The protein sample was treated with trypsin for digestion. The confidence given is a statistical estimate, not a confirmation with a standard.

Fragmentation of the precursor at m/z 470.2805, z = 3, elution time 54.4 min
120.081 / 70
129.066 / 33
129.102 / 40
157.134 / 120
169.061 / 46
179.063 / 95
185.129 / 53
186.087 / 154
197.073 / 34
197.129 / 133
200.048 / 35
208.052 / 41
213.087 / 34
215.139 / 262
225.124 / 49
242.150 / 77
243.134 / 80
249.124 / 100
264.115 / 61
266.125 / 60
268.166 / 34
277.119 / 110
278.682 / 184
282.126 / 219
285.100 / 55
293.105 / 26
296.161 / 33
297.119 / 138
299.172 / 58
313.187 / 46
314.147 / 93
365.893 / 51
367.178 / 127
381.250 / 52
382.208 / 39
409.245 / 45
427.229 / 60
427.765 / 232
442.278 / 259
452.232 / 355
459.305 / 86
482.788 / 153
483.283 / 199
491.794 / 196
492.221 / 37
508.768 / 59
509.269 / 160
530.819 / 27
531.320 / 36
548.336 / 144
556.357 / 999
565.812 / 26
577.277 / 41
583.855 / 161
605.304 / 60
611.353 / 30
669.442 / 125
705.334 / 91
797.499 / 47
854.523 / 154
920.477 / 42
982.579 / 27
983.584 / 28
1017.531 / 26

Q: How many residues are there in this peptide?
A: Residue count: 13.

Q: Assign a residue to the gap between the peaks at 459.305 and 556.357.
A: Difference 97.052, in line with proline (P) (residue mass 97.053).

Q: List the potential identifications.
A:
  ELALQGQIPGVRK [very high]

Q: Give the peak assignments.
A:
129.102 y1-H2O+
157.134 int(LA-CO)
185.129 int(LA)
186.087 int(QG)
215.139 a2+
225.124 b2-H2O+
242.150 int(LQ)
243.134 b2+
268.166 int(IPG)
278.682 y5++
296.161 b3-H2O+
299.172 int(LQG)
313.187 int(ALQ)
314.147 int(QGQ)
365.893 y10+++
409.245 b4-H2O+
427.229 int(LQGQ)
427.765 y8++
442.278 y4-NH3+
459.305 y4+
483.283 y9-NH3++
491.794 y9++
548.336 y10++
556.357 y5+
583.855 y11++
669.442 y6+
797.499 y7+
854.523 y8+
982.579 y9+
983.584 y9+ isotope